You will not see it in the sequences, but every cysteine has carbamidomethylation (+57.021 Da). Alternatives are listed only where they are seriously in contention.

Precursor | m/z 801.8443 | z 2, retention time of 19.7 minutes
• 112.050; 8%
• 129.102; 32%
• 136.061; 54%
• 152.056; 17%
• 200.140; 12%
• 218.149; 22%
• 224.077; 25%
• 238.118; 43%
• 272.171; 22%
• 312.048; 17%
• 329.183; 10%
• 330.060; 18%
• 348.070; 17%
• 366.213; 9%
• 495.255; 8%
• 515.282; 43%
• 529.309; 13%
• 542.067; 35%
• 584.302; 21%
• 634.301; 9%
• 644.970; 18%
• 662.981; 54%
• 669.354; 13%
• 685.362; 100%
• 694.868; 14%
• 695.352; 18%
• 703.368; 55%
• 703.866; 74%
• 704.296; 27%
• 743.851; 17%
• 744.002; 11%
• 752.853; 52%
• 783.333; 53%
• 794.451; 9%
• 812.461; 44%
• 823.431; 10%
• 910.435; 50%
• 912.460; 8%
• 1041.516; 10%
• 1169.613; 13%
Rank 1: S[+79.9663]PAKEEAKS[+79.9663]PAEAK - firm
Calculated monoisotopic mass: 1601.6739 Da
Matched intensity: 28%
Observed mass: 1601.674 Da
Marked peaks:
* 129.10 = y1-H2O
* 200.14 = y2-H2O
* 218.15 = y2
* 238.12 = b3-H3PO4
* 329.18 = y3-H2O
* 366.21 = b4-H3PO4
* 495.26 = b5-H3PO4
* 515.28 = y5
* 584.30 = y6-H3PO4
* 634.30 = y11++
* 669.35 = y13-H3PO4++
* 752.85 = precursor-H3PO4++
* 823.43 = b8-H3PO4
* 1041.52 = y10-H3PO4
* 1169.61 = y11-H3PO4

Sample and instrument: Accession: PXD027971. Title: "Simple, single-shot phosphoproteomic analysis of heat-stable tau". The study's record names Macaca mulatta and Rattus norvegicus. Heat-stable (boiled, high salt, beta-mercaptoethanol) brain lysate; DTT or TCEP reduction, iodoacetamide alkylation, trypsin digestion, C18 desalting; total or TiO2-enriched phosphopeptides; nanoAcquity C18 140 min gradient, Q Exactive Plus, top-20 DDA HCD. The peptides result from digestion with trypsin.